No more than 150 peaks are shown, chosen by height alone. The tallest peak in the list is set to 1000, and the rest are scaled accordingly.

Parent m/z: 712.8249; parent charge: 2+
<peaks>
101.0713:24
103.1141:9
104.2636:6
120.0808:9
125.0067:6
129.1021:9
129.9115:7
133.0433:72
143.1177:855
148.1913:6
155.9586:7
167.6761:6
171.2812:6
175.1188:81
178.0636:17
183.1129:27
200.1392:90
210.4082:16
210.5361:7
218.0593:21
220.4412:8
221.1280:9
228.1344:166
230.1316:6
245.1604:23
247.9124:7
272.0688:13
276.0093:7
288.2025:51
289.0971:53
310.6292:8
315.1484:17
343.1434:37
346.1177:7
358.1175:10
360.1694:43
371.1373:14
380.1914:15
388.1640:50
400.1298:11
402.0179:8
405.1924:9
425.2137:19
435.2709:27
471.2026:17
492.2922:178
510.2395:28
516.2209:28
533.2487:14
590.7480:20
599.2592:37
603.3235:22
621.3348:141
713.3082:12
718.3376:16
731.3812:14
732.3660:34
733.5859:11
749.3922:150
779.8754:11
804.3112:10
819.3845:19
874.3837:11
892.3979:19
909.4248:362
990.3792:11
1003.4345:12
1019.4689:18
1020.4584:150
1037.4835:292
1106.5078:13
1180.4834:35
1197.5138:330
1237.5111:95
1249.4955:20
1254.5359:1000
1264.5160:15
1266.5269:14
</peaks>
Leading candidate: [Carbamidomethyl]-IGC[Carbamidomethyl]QC[Carbamidomethyl]QEGFLR
Confidence: 75%
Observed mass: 1423.635 Da
Peak annotations: 101.0713 is immonium Q | 120.0808 is immonium F | 133.0433 is immonium C(cam) | 143.1177 is a1 | 175.1188 is y1 | 200.1392 is a2 | 218.0593 is internal GC[Carbamidomethyl] | 228.1344 is b2 | 288.2025 is y2 | 289.0971 is internal C[Carbamidomethyl]Q | 346.1177 is internal GC[Carbamidomethyl]Q | 360.1694 is a3 | 388.1640 is b3 | 435.2709 is y3 | 492.2922 is y4 | 510.2395 is y8-18(2+) | 516.2209 is b4 | 590.7480 is y9-17(2+) | 599.2592 is y9(2+) | 603.3235 is y5-18 | 621.3348 is y5 | 731.3812 is y6-18 | 732.3660 is y6-17 | 749.3922 is y6 | 804.3112 is b6 | 892.3979 is y7-17 | 909.4248 is y7 | 990.3792 is b8 | 1019.4689 is y8-18 | 1020.4584 is y8-17 | 1037.4835 is y8 | 1180.4834 is y9-17 | 1197.5138 is y9 | 1237.5111 is y10-17 | 1254.5359 is y10

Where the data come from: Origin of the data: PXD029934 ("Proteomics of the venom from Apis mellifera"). The sample was obtained from Apis mellifera. Sample details: material: crude venom. The protein sample was treated with trypsin for digestion. Note that the instrument was Q Exactive HF-X.